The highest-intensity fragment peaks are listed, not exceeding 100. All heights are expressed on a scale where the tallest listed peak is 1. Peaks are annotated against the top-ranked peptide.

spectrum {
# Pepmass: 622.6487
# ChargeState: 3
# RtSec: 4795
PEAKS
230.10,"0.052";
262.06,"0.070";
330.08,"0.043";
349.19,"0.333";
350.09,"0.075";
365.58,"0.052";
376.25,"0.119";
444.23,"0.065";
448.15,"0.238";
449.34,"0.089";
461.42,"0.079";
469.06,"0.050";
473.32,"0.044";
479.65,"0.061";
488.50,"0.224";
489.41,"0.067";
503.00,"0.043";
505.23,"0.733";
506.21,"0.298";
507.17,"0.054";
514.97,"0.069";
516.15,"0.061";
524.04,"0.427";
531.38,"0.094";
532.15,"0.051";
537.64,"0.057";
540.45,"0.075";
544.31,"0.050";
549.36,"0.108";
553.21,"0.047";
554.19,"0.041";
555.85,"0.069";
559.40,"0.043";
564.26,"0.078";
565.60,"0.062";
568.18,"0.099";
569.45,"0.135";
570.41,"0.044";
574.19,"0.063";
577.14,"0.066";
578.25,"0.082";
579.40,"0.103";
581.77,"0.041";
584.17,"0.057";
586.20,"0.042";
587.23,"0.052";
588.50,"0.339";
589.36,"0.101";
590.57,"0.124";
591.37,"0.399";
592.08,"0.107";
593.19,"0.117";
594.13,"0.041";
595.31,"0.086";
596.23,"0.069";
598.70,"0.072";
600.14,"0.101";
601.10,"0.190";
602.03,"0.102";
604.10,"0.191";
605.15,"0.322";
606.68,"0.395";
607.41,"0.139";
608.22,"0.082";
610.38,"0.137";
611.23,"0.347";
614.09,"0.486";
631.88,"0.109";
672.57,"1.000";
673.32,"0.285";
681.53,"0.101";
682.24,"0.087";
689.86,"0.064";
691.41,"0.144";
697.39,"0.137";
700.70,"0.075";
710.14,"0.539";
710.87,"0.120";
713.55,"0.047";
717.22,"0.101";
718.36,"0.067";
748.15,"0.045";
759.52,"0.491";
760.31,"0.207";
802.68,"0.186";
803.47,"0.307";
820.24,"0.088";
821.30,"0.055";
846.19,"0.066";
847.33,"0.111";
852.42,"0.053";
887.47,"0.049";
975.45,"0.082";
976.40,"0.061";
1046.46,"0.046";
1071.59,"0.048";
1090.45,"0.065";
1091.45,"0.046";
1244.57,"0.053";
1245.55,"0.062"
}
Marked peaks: y2 = 262.06, y3 = 349.19, y4 = 448.15, y5 = 505.23, y6 = 604.10, y7 = 691.41, y8 = 820.24, b2 = 444.23, b3 = 531.38, b5 = 717.22, b7 = 975.45, b8 = 1046.46, b8²⁺ = 524.04, b10²⁺ = 631.88, b11²⁺ = 681.53, b12²⁺ = 710.14, b13²⁺ = 759.52, y7-H2O = 673.32, b9-H2O²⁺ = 579.40, b11-H2O²⁺ = 672.57, b9²⁺ or b4 = 588.50, y3 iso1 = 350.09, y4 iso1 = 449.34, y5 iso1 = 506.21, y8 iso1 = 821.30, b7 iso1 = 976.40
Ranking: {"[TMT6plex]-TLSGEEEAESVGVSSR": "99%"}
Molecular formula: C73[13C]4H129N20[15N]O32 | Error: +1.4 ppm | Backbone bonds with an ion: 11 of 15 | Species: Mus musculus | Measured neutral mass: 1864.924 Da

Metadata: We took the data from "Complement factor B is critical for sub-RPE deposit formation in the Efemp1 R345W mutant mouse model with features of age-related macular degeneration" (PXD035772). Species: Mus musculus. Proteolytic enzyme: trypsin. Spectra from Orbitrap Fusion Lumos, fragmentation method CID. Fragment tolerance: 0.5 m/z.